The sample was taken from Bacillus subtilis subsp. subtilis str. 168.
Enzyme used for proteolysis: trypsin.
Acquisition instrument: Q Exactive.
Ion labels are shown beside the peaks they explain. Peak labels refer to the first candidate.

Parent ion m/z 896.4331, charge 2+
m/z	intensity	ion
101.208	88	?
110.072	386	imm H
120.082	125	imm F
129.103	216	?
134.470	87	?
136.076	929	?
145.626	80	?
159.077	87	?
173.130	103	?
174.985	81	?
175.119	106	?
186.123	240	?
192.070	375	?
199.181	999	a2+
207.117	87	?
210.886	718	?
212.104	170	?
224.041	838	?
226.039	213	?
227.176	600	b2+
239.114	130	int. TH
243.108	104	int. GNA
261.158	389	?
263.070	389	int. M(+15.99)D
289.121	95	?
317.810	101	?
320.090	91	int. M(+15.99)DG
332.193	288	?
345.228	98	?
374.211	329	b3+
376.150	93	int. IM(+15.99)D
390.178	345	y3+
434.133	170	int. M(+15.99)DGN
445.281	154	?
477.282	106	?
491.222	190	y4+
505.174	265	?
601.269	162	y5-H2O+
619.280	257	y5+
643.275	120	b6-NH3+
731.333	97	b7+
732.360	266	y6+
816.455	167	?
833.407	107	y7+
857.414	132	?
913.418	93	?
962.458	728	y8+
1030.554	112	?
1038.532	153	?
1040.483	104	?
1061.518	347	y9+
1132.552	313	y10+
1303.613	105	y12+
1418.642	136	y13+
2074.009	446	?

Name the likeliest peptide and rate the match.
{"LIM(+15.99)DGNAVETIQTHFS": "99%"}

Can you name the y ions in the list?
y3, y4, y5, y6, y7, y8, y9, y10, y12 and y13.

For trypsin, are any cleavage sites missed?
No.

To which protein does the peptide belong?
Adapter protein MecA 2 (mecB, P50734), residues 179 to 194.

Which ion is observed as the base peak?
Ion: a2+. m/z: 199.181. Corresponds to the first 2 residues (LI), charge 1+, minus CO.